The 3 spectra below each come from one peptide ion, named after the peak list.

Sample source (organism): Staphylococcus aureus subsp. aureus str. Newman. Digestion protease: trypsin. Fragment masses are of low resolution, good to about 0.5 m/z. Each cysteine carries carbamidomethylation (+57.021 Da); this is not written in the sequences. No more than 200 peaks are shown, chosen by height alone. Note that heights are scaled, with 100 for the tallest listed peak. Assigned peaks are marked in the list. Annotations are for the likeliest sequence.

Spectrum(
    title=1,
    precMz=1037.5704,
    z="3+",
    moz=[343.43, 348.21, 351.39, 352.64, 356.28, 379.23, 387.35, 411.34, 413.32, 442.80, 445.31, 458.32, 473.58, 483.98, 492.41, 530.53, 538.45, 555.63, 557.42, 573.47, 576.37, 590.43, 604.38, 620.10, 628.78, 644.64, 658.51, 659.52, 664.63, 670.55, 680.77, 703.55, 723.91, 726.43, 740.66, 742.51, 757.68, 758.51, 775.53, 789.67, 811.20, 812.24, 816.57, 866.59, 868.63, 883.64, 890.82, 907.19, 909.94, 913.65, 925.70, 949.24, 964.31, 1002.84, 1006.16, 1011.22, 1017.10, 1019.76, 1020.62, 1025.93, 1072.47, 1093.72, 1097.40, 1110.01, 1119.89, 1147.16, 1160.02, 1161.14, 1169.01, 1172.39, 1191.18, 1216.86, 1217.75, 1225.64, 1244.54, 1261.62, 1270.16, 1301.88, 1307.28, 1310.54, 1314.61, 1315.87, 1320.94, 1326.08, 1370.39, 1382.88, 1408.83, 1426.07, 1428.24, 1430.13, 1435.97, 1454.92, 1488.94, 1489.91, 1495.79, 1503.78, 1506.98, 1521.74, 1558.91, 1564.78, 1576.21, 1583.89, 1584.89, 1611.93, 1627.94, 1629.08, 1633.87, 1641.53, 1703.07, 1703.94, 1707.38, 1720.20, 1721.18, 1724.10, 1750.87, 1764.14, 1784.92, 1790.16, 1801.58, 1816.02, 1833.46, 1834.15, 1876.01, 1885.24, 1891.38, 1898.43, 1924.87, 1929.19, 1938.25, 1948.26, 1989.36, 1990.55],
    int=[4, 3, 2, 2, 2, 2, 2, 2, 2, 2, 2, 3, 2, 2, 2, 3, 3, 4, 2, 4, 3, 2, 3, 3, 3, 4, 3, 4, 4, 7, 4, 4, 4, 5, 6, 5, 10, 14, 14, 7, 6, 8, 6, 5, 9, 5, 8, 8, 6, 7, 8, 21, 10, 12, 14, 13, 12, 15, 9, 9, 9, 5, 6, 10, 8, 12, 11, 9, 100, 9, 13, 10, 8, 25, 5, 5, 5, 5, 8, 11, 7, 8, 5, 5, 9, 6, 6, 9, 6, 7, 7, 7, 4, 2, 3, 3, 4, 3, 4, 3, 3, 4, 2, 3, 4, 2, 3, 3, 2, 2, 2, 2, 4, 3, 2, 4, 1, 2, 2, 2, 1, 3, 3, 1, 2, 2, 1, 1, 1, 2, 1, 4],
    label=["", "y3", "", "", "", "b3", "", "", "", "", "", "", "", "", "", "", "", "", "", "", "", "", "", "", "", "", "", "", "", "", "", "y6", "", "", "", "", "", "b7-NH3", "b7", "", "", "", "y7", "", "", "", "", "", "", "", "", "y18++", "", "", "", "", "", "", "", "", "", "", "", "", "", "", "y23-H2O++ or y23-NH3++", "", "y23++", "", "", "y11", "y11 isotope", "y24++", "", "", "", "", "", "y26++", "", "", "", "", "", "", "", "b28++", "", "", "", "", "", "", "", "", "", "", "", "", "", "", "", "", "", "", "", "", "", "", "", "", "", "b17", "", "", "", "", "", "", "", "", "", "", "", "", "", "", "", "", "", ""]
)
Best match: TYNIVALPGDGIGPEILNGSLSLLEIISNK
Chance of being right: 90%
Calculated monoisotopic mass: 3109.6911 Da; Residues whose order the peaks leave open: T1-N3, V5-A6, P8-I12, G13-L17, N18-G19, S20-L23, E25-I27, N29-K30

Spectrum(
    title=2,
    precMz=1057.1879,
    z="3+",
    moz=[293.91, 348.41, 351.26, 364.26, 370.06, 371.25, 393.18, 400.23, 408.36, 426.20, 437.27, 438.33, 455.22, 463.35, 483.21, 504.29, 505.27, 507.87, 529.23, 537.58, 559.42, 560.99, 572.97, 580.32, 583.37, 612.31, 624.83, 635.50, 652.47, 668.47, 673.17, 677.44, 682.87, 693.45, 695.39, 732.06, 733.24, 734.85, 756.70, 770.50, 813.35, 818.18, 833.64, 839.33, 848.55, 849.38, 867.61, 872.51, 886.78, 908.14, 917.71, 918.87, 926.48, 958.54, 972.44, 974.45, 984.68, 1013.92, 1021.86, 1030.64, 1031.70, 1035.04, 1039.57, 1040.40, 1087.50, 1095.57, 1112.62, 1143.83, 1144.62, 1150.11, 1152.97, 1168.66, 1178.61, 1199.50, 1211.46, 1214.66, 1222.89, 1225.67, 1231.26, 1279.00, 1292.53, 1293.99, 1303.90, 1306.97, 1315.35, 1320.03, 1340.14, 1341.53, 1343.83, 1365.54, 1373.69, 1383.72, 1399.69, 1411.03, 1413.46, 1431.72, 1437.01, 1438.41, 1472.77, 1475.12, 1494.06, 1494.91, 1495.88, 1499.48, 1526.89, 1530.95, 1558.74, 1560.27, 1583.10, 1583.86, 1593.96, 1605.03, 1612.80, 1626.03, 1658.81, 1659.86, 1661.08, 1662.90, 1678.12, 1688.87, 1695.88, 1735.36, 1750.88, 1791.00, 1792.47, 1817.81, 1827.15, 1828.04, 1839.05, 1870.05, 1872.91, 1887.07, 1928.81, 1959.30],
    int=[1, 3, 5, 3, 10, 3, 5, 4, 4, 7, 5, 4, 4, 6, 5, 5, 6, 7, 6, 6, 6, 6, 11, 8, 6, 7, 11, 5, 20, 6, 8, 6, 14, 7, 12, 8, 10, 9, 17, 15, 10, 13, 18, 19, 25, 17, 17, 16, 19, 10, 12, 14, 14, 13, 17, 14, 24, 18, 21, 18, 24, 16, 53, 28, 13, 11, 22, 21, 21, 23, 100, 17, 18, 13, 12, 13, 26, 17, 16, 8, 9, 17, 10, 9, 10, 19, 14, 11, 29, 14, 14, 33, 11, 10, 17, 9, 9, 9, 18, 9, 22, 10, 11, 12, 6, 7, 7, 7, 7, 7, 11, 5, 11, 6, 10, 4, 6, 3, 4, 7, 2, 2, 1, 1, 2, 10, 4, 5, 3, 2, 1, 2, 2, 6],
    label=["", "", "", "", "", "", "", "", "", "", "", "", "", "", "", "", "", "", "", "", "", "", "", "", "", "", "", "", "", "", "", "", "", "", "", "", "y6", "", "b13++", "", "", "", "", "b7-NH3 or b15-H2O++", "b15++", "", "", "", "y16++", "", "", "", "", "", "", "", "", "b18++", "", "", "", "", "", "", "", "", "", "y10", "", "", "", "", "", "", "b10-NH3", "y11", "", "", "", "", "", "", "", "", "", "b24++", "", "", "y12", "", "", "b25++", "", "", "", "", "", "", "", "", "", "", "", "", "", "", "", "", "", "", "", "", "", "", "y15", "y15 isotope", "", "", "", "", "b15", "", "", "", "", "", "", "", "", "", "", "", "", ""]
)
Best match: DMVQNHMLQMVALLAMEAPISLNSEDIR
Chance of being right: 90%
Calculated monoisotopic mass: 3168.5440 Da; Residues whose order the peaks leave open: D1-A12, L14-A15, P19-L22, N23-S24, D26-R28

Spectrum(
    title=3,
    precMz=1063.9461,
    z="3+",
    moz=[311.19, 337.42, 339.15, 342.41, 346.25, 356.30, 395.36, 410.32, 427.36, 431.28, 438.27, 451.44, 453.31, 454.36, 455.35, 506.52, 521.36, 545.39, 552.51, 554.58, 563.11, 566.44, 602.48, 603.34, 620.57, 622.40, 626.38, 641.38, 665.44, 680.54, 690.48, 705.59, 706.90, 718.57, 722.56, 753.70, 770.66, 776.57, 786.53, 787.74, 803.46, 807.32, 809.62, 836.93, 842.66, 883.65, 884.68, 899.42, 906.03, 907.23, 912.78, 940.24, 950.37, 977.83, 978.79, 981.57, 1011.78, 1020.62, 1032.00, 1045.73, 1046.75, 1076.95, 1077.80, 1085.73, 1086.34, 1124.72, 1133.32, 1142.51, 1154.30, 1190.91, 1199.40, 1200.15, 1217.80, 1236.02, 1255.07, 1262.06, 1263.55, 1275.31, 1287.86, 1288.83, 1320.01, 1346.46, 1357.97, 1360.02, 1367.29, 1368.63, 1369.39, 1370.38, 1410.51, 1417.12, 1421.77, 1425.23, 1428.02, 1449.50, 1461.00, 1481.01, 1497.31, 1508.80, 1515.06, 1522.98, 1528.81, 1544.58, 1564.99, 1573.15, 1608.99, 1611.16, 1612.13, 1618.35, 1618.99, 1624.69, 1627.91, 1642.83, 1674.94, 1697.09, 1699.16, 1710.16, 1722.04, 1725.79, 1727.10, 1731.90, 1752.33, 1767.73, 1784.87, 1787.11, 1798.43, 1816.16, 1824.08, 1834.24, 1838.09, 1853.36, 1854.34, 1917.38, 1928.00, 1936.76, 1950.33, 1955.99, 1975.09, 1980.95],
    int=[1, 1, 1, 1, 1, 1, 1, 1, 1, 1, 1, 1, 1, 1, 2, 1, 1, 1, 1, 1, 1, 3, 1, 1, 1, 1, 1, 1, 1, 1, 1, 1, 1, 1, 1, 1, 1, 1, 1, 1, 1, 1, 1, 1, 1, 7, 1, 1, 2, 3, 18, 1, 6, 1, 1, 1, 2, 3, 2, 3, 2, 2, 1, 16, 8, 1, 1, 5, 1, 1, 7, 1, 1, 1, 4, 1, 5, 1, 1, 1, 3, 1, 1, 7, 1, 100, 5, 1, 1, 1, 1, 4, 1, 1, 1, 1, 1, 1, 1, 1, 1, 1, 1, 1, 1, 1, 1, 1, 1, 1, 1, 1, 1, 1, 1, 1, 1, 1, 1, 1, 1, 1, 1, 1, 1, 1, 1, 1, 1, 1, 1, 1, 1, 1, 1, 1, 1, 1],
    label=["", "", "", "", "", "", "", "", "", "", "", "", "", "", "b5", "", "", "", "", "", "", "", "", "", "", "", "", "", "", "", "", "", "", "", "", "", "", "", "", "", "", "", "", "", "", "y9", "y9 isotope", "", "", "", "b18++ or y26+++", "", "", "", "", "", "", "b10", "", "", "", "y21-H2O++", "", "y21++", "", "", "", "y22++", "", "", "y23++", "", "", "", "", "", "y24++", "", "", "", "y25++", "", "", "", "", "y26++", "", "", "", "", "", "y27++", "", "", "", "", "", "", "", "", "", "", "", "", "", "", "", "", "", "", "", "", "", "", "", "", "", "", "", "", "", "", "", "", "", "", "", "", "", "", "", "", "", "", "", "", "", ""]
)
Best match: VGNALPLQNIPVGTVVHNIELKPGKGGQIAR
Chance of being right: 90%
Calculated monoisotopic mass: 3188.8146 Da; Residues whose order the peaks leave open: V1-A4, P11-K22, P23-R31